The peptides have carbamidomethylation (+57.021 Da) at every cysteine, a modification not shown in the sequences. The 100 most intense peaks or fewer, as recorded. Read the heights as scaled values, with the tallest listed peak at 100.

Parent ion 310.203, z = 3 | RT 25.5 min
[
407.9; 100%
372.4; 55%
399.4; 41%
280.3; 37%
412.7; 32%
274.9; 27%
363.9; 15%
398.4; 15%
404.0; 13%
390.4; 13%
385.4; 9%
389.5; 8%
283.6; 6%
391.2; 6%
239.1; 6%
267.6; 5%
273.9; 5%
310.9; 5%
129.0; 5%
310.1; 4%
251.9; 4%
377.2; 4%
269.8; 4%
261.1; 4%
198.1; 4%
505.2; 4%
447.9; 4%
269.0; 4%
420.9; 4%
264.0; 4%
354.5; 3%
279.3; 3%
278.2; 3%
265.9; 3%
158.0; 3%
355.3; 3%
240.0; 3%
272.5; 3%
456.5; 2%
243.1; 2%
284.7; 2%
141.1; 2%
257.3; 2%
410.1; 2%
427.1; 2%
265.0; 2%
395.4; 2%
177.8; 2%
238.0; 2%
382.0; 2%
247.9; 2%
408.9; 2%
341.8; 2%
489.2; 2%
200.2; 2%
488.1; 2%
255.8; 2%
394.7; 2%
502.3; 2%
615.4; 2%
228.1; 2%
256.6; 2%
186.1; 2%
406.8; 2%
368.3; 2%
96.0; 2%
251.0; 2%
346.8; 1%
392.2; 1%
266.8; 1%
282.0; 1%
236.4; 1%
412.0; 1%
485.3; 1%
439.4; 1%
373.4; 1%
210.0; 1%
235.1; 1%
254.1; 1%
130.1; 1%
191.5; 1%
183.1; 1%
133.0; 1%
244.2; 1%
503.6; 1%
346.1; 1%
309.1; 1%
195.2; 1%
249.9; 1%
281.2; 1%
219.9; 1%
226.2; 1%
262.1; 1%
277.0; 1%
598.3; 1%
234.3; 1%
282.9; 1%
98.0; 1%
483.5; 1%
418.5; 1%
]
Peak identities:
ion	m/z
y2 +KN	261.1
y3 +K	389.5
y6^2+ +KIL	372.4
y7^2+ +A	407.9
ID: NAKILKKN
Match probability: 99%
Close rivals: none close
Modified residues: none
Theoretical neutral mass: 927.5866 Da
Share of listed intensity explained: 30%
Protein match: Ran-specific GTPase-activating protein 1 (sbp1, Q09717)
Measured neutral mass: 927.587 Da
Order taken from the database: K3-L5, K7-N8

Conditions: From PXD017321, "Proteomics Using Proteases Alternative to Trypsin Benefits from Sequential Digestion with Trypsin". Sample species: Schizosaccharomyces pombe OY26. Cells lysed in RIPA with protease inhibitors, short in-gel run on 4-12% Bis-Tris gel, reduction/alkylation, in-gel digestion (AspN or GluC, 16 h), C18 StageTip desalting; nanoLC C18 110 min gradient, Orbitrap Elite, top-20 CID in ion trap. Conditions of this sample: strain: oy26; material: whole cell lysate; extract: in-gel digest with GluC. The digesting enzyme was Glu-C. Fragmentation by CID; spectra measured on LTQ Orbitrap Elite. MS2 resolution: low (0.5 m/z tolerance).